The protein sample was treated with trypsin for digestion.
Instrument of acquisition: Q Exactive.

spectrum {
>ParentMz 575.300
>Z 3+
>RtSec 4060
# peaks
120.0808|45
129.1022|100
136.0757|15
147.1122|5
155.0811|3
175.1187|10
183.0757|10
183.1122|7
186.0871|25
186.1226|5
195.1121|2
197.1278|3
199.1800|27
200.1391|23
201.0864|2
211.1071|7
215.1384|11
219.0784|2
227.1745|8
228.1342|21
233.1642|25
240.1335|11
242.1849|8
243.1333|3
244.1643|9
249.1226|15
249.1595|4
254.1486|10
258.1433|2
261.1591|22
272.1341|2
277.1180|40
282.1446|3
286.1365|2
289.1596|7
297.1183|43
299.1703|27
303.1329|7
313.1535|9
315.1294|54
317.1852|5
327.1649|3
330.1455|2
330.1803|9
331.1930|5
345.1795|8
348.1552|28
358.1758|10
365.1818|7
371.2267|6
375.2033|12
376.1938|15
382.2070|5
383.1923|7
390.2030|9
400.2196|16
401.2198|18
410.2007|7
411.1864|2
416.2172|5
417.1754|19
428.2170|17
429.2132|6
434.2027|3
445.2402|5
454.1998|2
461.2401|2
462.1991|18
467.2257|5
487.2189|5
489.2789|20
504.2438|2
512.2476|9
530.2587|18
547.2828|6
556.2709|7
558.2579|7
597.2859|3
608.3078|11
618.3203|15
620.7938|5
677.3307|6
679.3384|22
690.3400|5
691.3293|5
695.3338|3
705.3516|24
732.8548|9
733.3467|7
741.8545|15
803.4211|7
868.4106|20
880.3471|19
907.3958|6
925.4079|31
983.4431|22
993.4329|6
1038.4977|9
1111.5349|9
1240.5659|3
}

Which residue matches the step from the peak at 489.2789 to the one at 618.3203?
The interval measures 129.0414 and matches glutamate (E), residue mass 129.0426.

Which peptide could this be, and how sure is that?
LKELEKDYSELSNR (very high, 99%)

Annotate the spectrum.
136.0757 (Y immonium), 175.1187 (y1), 242.1849 (b2), 272.1341 (y2-17), 289.1596 (y2), 371.2267 (b3), 376.1938 (y3), 489.2789 (y4), 556.2709 (y9^2), 618.3203 (y5), 620.7938 (y10^2), 677.3307 (y11^2), 705.3516 (y6), 732.8548 (y12-18^2), 733.3467 (y12-17^2), 741.8545 (y12^2), 868.4106 (y7), 983.4431 (y8), 1111.5349 (y9), 1240.5659 (y10)

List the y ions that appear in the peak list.
y1, y2, y3, y4, y5, y6, y7, y8, y9, y10, y11 and y12.

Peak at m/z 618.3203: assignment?
Ion: y5. m/z: 618.3203. Corresponds to the last 5 residues (ELSNR), charge 1+.

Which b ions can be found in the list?
b2 and b3.

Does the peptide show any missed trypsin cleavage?
Missed cleavage count: 2; located after K2 and K6.